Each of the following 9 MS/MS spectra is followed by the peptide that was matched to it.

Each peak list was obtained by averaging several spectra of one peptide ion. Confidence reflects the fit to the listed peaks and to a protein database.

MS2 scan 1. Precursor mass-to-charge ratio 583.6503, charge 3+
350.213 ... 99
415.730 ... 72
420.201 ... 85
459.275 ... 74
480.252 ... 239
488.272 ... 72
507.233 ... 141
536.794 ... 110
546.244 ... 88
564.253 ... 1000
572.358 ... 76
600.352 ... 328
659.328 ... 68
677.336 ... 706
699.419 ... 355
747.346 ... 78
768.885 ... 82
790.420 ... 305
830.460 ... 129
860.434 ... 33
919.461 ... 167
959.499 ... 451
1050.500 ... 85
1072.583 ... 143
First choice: IVHHIVMELLGSGTDK (high, 99%)
Formula: C77H129N21O23S | Monoisotopic mass: 1747.9291 Da | Share of listed intensity explained: 95%
Explained peaks: 350.213 b3, 415.730 b7 2+, 420.201 y4, 480.252 b8 2+, 507.233 y5, 536.794 b9 2+, 546.244 y6-H2O, 564.253 y6, 572.358 a5, 600.352 b5, 659.328 y7-H2O, 677.336 y7, 699.419 b6, 768.885 y14 2+, 790.420 y8, 830.460 b7, 919.461 y9, 959.499 b8, 1050.500 y10, 1072.583 b9

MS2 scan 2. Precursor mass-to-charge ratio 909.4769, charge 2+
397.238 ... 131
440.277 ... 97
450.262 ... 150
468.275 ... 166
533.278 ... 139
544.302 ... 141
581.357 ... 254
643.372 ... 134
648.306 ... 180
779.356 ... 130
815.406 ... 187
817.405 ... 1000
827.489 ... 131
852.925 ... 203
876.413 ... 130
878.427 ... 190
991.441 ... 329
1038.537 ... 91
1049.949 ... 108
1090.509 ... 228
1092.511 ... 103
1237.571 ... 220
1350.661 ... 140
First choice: IAPSVIFVDEVDGMLGR (high, 99%)
Formula: C81H132N20O25S | Monoisotopic mass: 1816.9393 Da | Share of listed intensity explained: 82%
Explained peaks: 397.238 internal PSVI, 440.277 a5, 450.262 b5-H2O, 468.275 b5, 533.278 y5, 544.302 internal PSVIF, 581.357 b6, 643.372 internal PSVIFV, 648.306 y6, 817.405 y15 2+, 827.489 b8, 852.925 y16 2+, 876.413 y8, 991.441 y9, 1090.509 y10, 1237.571 y11, 1350.661 y12

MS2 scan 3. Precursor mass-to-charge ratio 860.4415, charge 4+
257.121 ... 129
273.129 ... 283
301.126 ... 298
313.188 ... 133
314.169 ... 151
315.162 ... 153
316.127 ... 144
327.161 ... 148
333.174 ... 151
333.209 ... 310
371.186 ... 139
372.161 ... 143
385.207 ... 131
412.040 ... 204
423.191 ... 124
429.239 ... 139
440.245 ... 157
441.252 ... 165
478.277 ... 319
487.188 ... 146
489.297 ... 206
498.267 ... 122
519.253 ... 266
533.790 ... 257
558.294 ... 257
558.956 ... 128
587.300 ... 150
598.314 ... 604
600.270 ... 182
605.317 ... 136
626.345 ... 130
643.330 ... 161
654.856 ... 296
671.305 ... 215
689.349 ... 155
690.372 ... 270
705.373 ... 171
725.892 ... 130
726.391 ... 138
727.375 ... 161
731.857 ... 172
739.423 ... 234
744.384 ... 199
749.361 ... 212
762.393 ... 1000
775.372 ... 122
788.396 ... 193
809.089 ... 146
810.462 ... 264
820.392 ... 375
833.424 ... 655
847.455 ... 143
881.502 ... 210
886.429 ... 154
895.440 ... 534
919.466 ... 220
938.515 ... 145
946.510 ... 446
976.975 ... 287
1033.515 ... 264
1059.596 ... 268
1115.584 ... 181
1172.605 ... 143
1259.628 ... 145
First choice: HYADLASKPFFQ(deam)GLVDYIISGPVVAMVWEGK (fairly high, 90%)
Formula: C163H240N36O44S | Monoisotopic mass: 3437.7370 Da | Share of listed intensity explained: 30% | Taxon: Zea mays
Explained peaks: 273.129 a2, 301.126 b2, 313.188 internal SKP, 315.162 y3-H2O, 333.174 y3, 371.186 internal ADLA, 372.161 b3, 385.207 internal GLVD, 487.188 b4, 498.267 internal PVVAM, 519.253 y4, 558.294 y10 2+, 600.270 b5, 671.305 b6, 727.375 b19 3+, 749.361 y6, 775.372 b21 3+, 820.392 y7, 886.429 b8, 919.466 y8, 1115.584 y10, 1172.605 y11, 1259.628 y12

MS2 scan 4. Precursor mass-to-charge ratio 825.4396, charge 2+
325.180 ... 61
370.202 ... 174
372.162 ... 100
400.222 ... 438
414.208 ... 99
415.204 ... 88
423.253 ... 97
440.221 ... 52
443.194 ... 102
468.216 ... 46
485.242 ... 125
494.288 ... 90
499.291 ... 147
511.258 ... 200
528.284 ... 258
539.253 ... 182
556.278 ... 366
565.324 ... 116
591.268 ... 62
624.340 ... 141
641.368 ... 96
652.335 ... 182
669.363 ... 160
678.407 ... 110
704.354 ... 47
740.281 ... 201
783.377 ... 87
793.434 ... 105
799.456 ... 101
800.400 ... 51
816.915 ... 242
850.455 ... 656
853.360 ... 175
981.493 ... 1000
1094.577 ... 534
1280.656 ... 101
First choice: LAANWIMGDIAAYLK (high, 99%)
Formula: C77H120N18O20S | Monoisotopic mass: 1648.8647 Da | Share of listed intensity explained: 74%
Explained peaks: 370.202 b4, 372.162 internal ANW, 414.208 internal NWI, 423.253 y3, 443.194 internal AANW, 485.242 internal ANWI, 494.288 y4, 528.284 a5, 539.253 b5-NH3, 556.278 b5, 565.324 y5, 641.368 a6, 652.335 b6-NH3, 669.363 b6, 678.407 y6, 783.377 b7-NH3, 793.434 y7, 800.400 b7, 816.915 parent-NH3 2+, 850.455 y8, 981.493 y9, 1094.577 y10, 1280.656 y11

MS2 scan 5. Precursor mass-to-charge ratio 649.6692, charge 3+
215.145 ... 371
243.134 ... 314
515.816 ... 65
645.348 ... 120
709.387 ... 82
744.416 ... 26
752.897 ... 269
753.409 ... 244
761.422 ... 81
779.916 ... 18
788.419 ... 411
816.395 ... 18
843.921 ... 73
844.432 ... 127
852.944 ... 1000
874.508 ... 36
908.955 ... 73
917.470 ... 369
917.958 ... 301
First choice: IEEASQSGDRIFASPLAR (high, 99%)
Formula: C83H135N25O29 | Monoisotopic mass: 1945.9858 Da | Share of listed intensity explained: 100%
Explained peaks: 215.145 a2, 243.134 b2, 515.816 y9 2+, 645.348 y12 2+, 709.387 y13 2+, 744.416 y7-NH3, 752.897 y14 2+, 753.409 y14 2+ 13C, 761.422 y7, 779.916 y15-NH3 2+, 788.419 y15 2+, 843.921 y16-H2O 2+, 844.432 y16-NH3 2+, 852.944 y16 2+, 874.508 y8, 908.955 y17-NH3 2+, 917.470 y17 2+, 917.958 y17 2+ 13C

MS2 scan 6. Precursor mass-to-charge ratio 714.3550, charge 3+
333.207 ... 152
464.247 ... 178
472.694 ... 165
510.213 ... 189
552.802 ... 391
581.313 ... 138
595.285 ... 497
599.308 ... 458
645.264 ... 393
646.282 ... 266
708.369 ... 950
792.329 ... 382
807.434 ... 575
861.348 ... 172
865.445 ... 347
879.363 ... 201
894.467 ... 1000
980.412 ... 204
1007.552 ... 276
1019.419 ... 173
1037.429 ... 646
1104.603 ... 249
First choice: KEEEEFSTGPLSVLMMSVK (high, 99%)
Formula: C93H153N21O32S2 | Monoisotopic mass: 2140.0432 Da | Share of listed intensity explained: 85%
Explained peaks: 333.207 y3, 464.247 y4, 510.213 b9-H2O 2+, 552.802 y10 2+, 581.313 y11 2+, 595.285 y5, 645.264 b5, 708.369 y6, 792.329 b6, 807.434 y7, 861.348 b7-H2O, 879.363 b7, 894.467 y8, 980.412 b8, 1007.552 y9, 1019.419 b9-H2O, 1037.429 b9, 1104.603 y10

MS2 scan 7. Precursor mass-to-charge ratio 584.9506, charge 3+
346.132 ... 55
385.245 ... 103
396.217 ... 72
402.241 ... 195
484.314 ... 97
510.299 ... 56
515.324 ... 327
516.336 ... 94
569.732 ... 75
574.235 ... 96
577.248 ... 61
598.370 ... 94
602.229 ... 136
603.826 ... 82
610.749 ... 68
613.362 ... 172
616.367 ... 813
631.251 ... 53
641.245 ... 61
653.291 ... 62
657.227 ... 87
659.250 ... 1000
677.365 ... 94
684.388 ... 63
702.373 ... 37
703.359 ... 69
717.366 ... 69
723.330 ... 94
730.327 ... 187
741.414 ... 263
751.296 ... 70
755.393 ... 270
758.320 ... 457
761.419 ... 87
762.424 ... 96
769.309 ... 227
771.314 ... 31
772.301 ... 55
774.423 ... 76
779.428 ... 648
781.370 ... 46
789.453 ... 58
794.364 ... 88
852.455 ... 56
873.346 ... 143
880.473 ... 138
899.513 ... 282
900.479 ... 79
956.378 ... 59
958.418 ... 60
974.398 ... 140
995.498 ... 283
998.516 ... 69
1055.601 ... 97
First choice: HMEGFGVN(deam)TYTLINR (high, 99%)
Formula: C77H117N21O24S | Monoisotopic mass: 1751.8301 Da | Share of listed intensity explained: 60%
Explained peaks: 402.241 y3, 515.324 y4, 516.336 y4 13C, 574.235 a5, 602.229 b5, 610.749 b11-H2O 2+, 616.367 y5, 631.251 a6, 641.245 b6-H2O, 659.250 b6, 730.327 a7, 758.320 b7, 761.419 y6-H2O, 779.428 y6, 873.346 b8, 880.473 y7, 956.378 b9-H2O, 974.398 b9, 995.498 y8

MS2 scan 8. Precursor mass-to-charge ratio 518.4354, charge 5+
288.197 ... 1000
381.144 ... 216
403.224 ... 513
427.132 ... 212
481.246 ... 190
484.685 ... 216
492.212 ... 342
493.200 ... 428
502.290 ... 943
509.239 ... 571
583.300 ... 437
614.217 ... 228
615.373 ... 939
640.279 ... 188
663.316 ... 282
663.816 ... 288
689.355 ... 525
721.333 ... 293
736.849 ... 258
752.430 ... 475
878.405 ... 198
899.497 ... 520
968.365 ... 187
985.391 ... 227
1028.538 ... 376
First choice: KNEHMTEDMFC(cam)HEFHLVDLR (high, 99%)
Formula: C111H166N32O34S3 | Monoisotopic mass: 2587.1406 Da | Share of listed intensity explained: 88%
Explained peaks: 288.197 y2, 381.144 internal NEH, 403.224 y3, 427.132 internal C(cam)HE, 481.246 a4, 484.685 b8-NH3 2+, 492.212 b4-NH3, 493.200 b8 2+, 502.290 y4, 509.239 b4, 583.300 y9 2+, 615.373 y5, 640.279 b5, 663.316 y10 2+, 663.816 y10 2+ 13C, 736.849 y11 2+, 752.430 y6, 899.497 y7, 968.365 b8-NH3, 985.391 b8, 1028.538 y8

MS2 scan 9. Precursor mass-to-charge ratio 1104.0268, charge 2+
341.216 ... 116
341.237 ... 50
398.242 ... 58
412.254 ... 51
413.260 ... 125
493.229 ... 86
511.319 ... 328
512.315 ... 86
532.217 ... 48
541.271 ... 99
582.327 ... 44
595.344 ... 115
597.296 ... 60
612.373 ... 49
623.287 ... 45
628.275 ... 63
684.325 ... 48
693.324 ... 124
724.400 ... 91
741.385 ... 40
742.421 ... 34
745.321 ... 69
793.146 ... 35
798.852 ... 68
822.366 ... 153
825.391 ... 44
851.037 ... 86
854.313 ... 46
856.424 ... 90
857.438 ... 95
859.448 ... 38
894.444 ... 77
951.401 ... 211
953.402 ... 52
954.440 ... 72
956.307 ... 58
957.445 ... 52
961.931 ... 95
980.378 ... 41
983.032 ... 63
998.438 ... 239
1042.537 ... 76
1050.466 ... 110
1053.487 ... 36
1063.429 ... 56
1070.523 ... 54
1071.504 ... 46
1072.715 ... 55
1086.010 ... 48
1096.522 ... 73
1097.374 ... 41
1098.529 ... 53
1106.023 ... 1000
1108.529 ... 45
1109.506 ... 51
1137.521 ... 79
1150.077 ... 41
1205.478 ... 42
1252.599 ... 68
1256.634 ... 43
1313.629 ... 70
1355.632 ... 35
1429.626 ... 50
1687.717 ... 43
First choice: IVQAVTEDDVSVEEAEGGGFR (high, 99%)
Formula: C93H147N25O37 | Monoisotopic mass: 2206.0390 Da | Share of listed intensity explained: 38%
Explained peaks: 341.216 b3, 398.242 internal VQAV, 412.254 b4, 493.229 y5, 511.319 b5, 512.315 b5 13C, 595.344 b6-NH3, 612.373 b6, 693.324 y7, 724.400 b7-NH3, 741.385 b7, 822.366 y8, 856.424 b8, 857.438 b8 13C, 951.401 y9, 954.440 b9-NH3, 1042.537 a10, 1050.466 y10, 1053.487 b10-NH3, 1070.523 b10, 1137.521 y11, 1256.634 b12

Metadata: Taxon: Zea mays. Dissociation method: CID.